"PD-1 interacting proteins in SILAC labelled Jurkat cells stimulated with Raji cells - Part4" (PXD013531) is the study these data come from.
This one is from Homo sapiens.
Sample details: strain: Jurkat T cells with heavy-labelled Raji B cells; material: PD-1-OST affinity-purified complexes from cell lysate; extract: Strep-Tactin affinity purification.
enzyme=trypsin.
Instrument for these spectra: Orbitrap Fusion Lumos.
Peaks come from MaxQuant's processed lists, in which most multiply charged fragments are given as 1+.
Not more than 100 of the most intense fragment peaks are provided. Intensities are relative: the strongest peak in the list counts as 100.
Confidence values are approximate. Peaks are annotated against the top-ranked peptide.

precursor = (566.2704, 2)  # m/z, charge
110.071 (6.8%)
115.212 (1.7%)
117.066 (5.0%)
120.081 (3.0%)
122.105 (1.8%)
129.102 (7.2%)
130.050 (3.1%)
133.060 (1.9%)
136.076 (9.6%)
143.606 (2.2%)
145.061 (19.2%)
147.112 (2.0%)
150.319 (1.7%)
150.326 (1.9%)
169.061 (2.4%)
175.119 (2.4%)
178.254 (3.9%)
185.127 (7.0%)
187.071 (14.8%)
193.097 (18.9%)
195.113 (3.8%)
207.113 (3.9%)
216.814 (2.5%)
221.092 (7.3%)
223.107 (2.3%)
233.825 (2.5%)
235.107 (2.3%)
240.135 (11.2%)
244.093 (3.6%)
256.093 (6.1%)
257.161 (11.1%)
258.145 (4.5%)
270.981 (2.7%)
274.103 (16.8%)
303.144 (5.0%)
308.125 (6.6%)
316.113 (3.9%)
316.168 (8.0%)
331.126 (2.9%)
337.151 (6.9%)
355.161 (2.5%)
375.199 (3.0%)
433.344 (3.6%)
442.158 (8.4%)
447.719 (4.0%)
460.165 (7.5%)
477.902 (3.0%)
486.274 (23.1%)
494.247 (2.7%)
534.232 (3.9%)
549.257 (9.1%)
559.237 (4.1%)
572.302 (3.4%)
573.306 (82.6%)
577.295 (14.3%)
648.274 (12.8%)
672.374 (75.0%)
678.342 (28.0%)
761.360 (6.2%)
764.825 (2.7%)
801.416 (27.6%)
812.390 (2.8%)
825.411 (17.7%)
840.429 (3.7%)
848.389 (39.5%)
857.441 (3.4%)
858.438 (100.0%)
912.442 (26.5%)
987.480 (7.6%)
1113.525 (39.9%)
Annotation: 185.127 = y_1, 316.168 = y_2, 486.274 = y_4, 573.306 = y_5, 672.374 = y_6, 801.416 = y_7, 858.438 = y_8, 987.480 = y_9, 494.247 = y_9++, 145.061 = b_2, 274.103 = b_3, 331.126 = b_4, 460.165 = b_5, 559.237 = b_6, 840.429 = y_8-H2O, 256.093 = b_3-H2O, 442.158 = b_5-H2O, 117.066 = a_2, 169.061 = internal GE-H2O, 187.071 = internal GE, 240.135 = internal SGL-H2O, 244.093 = internal GEG, 258.145 = internal SGL, 316.113 = internal EGE
Peptide candidates:
#1 SGEGEVSGLMR(+10) | almost certain, 99%
Chemical formula: C38[13C]6H76N10[15N]4O18S
Calculated monoisotopic mass: 1130.5265 Da
Share of listed intensity explained: 56%
Bonds covered: 8 of 10
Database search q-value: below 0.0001
Protein match: Transcription intermediary factor 1-beta (TRIM28, Q13263)
Protein positions: 473-483
Residues the ladder does not order: S1-G2, G8-L9